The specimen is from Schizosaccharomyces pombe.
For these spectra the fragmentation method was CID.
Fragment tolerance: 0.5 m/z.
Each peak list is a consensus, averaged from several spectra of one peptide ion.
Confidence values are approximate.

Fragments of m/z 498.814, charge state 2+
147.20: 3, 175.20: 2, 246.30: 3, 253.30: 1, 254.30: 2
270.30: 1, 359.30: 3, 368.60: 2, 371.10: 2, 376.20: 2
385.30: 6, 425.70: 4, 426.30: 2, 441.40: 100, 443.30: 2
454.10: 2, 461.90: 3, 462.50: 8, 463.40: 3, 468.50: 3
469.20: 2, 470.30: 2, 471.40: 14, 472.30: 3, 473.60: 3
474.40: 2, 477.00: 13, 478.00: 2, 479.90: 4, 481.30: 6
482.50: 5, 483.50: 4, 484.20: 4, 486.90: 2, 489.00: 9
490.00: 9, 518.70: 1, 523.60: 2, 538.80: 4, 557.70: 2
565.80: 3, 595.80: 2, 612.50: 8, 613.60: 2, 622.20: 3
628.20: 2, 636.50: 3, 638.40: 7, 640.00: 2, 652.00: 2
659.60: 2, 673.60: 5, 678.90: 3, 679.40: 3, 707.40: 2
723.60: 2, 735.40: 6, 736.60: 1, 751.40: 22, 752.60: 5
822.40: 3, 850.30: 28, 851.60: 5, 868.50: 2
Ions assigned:
147.20	y1 +K
246.30	y2 +V
359.30	y3 +L
612.50	y6 +PGV
441.40	y8++ +LR
385.30	b3 +DLR
638.40	b6 +PGV
751.40	b7 +L
850.30	b8 +V
490.00	precursor-H2O++
613.60	y6 iso1
752.60	b7 iso1
Call: DLRPGVLVK [confident]
Modifications: none | Theoretical neutral mass: 995.6128 Da | From protein: S-adenosylmethionine synthase (sam1, O60198) | Organism: Schizosaccharomyces pombe